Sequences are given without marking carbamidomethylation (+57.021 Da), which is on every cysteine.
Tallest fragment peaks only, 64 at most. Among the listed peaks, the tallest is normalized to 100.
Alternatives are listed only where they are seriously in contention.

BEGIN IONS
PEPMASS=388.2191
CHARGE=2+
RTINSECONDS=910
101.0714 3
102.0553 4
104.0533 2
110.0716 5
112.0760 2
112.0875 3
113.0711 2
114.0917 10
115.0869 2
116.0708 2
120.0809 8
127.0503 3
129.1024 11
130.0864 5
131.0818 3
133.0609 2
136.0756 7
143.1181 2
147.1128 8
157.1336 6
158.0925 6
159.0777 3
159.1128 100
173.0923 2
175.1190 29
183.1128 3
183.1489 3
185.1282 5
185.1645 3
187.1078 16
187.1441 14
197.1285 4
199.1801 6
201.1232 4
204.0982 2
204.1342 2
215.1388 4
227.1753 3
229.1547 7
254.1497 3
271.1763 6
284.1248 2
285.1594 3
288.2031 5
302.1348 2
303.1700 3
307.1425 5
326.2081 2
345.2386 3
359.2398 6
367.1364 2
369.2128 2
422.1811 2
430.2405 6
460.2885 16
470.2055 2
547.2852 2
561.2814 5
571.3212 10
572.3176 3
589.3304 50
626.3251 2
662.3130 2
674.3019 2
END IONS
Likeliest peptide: SVETALR (high)
Mods: none; Molecular formula: C32H58N10O12; Theoretical neutral mass: 774.4236 Da; Precursor mass error: +0.1 ppm; Share of listed intensity explained: 59%
Labelled peaks:
- a2, 159.1128
- y5, 589.3304
- y1, 175.1190
- y4, 460.2885
- b2, 187.1078
- y5-H2O, 571.3212
- y2-NH3, 271.1763
- internal AL-CO, 157.1336
- y3, 359.2398
- y1-NH3, 158.0925
- y2, 288.2031
- internal AL, 185.1282
- imm E, 102.0553
- imm R-NH3, 112.0875
- internal ETA, 302.1348
- internal ETA-H2O, 284.1248
- internal TA, 173.0923

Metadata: Proteins were cut into peptides with trypsin. Instrument = Q Exactive HF; fragmentation = HCD.